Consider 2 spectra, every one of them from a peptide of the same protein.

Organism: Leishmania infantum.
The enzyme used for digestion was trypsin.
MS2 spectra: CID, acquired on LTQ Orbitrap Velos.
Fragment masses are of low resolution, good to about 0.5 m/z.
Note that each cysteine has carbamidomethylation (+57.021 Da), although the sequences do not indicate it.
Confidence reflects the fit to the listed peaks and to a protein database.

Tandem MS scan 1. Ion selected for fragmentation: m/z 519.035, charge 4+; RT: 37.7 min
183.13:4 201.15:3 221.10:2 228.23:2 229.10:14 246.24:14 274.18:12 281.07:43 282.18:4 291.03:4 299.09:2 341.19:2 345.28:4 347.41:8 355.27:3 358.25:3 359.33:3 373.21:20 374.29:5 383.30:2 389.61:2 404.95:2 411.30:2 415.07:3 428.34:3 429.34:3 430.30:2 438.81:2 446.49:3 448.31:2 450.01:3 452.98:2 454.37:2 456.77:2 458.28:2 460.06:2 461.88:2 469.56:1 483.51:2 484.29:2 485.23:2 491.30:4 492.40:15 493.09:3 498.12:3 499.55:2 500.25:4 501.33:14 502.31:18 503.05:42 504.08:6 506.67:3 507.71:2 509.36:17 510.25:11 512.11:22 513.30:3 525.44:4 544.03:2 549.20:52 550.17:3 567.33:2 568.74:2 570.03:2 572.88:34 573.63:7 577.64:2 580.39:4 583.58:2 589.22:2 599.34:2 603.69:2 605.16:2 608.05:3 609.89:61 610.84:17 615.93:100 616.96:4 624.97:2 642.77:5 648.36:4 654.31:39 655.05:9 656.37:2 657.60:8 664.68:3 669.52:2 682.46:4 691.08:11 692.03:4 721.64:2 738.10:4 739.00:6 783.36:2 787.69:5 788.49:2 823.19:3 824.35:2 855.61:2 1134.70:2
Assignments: 509.36 y4 | 580.39 y5 | 347.41 y6 2+ | 608.05 y11 2+ | 738.10 y13 2+ | 787.69 y14 2+ | 549.20 y15 3+ | 572.88 y16 3+ | 615.93 y17 3+ | 654.31 y18 3+ | 229.10 b2 | 358.25 b3 | 500.25 b5 | 599.34 b6 | 691.08 b13 2+ | 491.30 y4-H2O | 609.89 y17-H2O 3+ | 201.15 a2 | 492.40 y13 3+ or y4-NH3
ID: LDEAAVFLHGLVDIAPQHK [very high]

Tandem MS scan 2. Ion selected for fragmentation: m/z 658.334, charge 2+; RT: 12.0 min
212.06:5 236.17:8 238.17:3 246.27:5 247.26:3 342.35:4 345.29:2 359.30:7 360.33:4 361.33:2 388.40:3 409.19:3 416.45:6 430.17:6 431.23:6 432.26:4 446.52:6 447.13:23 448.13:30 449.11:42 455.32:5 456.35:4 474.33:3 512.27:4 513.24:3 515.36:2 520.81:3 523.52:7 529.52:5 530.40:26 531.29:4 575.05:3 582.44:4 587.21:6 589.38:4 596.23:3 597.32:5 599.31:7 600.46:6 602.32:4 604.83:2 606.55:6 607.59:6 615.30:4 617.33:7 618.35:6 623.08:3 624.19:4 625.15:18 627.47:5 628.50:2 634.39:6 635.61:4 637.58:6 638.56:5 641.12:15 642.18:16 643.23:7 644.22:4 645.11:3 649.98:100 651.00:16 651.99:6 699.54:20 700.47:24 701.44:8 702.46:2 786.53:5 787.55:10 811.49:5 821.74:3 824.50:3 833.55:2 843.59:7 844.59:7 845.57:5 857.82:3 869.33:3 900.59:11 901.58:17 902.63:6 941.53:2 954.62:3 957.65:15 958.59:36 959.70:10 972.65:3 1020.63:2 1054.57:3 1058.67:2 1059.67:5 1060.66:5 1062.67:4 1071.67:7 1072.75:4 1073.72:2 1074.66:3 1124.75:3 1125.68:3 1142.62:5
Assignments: 246.27 y2 | 345.29 y3 | 474.33 y4 | 699.54 y6 | 786.53 y7 | 843.59 y8 | 900.59 y9 | 957.65 y10 | 1058.67 y11 | 359.30 b4 | 530.40 b7 | 617.33 b8 | 455.32 b6-H2O | 824.50 b10-H2O | 954.62 b11-NH3 | 388.40 a5 | 531.29 b7 M+1
ID: SGLTGGGSPQEVAR [very high]

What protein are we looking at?
Tetratricopeptide_repeat_-_putative (LINF_210010900, A0A6L0XCD5).

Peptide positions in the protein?
SGLTGGGSPQEVAR (545-558), LDEAAVFLHGLVDIAPQHK (692-710).

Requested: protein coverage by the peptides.
3%, that is 33 of 1154 residues.